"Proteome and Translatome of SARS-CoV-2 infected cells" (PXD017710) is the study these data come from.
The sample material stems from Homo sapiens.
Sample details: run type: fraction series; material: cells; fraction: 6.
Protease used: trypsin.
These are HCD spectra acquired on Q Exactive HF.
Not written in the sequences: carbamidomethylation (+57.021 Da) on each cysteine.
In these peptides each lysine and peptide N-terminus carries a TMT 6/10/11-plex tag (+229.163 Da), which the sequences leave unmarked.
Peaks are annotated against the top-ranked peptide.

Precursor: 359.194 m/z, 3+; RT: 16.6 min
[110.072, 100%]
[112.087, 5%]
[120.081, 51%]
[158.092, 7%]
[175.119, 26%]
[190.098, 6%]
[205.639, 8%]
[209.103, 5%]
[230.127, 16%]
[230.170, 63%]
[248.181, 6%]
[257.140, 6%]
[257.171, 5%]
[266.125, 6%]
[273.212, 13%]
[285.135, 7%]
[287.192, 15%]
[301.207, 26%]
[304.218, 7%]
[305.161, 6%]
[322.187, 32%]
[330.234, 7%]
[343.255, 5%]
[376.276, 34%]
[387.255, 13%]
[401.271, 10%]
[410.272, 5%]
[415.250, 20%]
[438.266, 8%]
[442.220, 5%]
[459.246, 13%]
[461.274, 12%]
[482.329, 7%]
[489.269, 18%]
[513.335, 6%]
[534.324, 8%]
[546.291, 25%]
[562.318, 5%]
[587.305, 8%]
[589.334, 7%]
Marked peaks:
175.119: y1 +R
322.187: y2 +F
459.246: y3 +H
230.127: y3^2
587.305: y5 +GA
301.207: b1 +A
489.269: b3 +GM
546.291: b4 +G
158.092: y1-NH3
305.161: y2-NH3
442.220: y3-NH3
273.212: a1
330.234: a2
461.274: a3
209.103: AH internal
257.140: HF-CO internal
266.125: GAH internal
285.135: HF internal
110.072: Imm-H
112.087: Imm-R-NH3
120.081: Imm-F
230.170: whole tag
Peptide: AGMGAHFR
Conf.: 99%
Theoretical neutral mass: 1074.5596 Da | Matched intensity: 73% | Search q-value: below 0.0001 | Protein match: rRNA methyltransferase 3, mitochondrial (MRM3, Q9HC36) | Protein positions: 255-262 | Observed mass: 1074.560 Da | Order not fixed by the main ion series: G2-M3